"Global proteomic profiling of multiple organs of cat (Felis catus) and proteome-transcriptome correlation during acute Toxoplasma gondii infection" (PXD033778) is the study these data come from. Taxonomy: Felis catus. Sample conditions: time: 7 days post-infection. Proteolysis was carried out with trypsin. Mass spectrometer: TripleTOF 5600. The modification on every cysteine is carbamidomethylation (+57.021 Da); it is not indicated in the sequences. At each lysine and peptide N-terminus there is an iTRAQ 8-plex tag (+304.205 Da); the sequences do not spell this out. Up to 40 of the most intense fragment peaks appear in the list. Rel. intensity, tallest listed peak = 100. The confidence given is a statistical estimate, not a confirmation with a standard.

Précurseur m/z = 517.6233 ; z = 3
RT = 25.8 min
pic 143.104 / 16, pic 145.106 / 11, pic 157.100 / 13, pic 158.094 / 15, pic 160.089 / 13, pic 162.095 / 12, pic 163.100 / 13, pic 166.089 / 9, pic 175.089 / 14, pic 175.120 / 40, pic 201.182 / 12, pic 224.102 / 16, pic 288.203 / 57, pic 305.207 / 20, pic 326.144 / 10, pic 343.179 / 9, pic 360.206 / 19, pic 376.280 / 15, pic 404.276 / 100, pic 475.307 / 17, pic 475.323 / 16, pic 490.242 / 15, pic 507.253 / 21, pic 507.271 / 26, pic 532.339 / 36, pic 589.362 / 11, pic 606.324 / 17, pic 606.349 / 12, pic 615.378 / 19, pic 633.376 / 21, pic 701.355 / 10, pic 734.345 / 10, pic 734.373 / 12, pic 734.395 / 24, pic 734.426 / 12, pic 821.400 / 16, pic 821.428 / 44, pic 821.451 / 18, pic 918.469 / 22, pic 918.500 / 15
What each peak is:
y1+	175.12
y4+	507.27
y5+	606.32
y7+	734.40
y8+	821.43
y9+	918.47
b1+	404.28
b2+	475.32
b3+	532.34
b4+	633.38
y1-NH3+	158.09
y3-NH3+	343.18
y4-NH3+	490.24
b4-H2O+	615.38
a1+	376.28
Likeliest peptide: VAGTPSGAVFGQR
Confidence in the match: 99%
Alternative assignments: nothing close
Mods: only the fixed ones; Formula: C61[13C]7H111N20[15N]O20; Monoisotopic mass: 1549.8519 Da; Mass error: -2.5 ppm; Intensity explained: 52%; Protein match: Rho GTPase activating protein 25 (ARHGAP25, A0ABI7XC87); Position in protein: 149-161; Taxon: Felis catus; Neutral mass: 1549.848 Da